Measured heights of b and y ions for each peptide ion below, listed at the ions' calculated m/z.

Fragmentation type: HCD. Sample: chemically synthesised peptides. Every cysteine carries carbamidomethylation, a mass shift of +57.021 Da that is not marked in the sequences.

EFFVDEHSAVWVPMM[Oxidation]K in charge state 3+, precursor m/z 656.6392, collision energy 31
147.1128: 7 <y1>;
261.6244: 8 <y4 2+>;
277.1183: 12 <b2>;
294.1482: 16 <y2>;
424.1867: 2 <b3>;
425.1887: 8 <y3>;
522.2415: 100 <y4>;
523.2551: 20 <b4>;
601.2964: 6 <y10 2+>;
621.3099: 17 <y5>;
638.2820: 1 <b5>;
665.8177: 2 <y11 2+>;
723.3312: 10 <y12 2+>;
723.8381: 5 <b12 2+>;
772.8654: 10 <y13 2+>;
807.3892: 12 <y6>;
846.3997: 8 <y14 2+>;
906.4576: 5 <y7>;
977.4947: 5 <y8>;
1064.5267: 5 <y9>;
1161.5211: 2 <b10>

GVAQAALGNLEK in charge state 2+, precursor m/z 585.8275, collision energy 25
147.1128: 8 <y1>;
157.0972: 32 <b2>;
228.1343: 23 <b3>;
276.1554: 7 <y2>;
356.1928: 14 <b4>;
389.2395: 5 <y3>;
427.2299: 17 <b5>;
472.2640: 17 <y9 2+>;
498.2671: 11 <b6>;
503.2824: 8 <y4>;
507.7826: 34 <y10 2+>;
560.3038: 63 <y5>;
611.3511: 12 <b7>;
668.3726: 3 <b8>;
673.3879: 46 <y6>;
744.4250: 78 <y7>;
815.4622: 100 <y8>;
895.4996: 2 <b10>;
943.5208: 23 <y9>;
1014.5579: 25 <y10>;
1024.5422: 3 <b11>

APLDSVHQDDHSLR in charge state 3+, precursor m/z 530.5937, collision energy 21
169.0972: 23 <b2>;
282.1812: 6 <b3>;
314.1641: 10 <y5 2+>;
397.2082: 6 <b4>;
424.7167: 3 <b8 2+>;
435.7068: 6 <y7 2+>;
504.2363: 13 <y8 2+>;
512.2939: 3 <y4>;
539.7437: 6 <b10 2+>;
553.7705: 6 <y9 2+>;
597.2865: 16 <y10 2+>;
654.8000: 48 <y11 2+>;
711.3420: 100 <y12 2+>;
759.8684: 19 <y13 2+>

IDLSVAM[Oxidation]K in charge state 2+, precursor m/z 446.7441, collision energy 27
147.1128: 7 <y1>;
229.1183: 92 <b2>;
294.1482: 23 <y2>;
332.6885: 9 <y6 2+>;
342.2024: 8 <b3>;
365.1853: 46 <y3>;
429.2344: 4 <b4>;
464.2537: 39 <y4>;
551.2858: 89 <y5>;
664.3698: 100 <y6>;
779.3968: 90 <y7>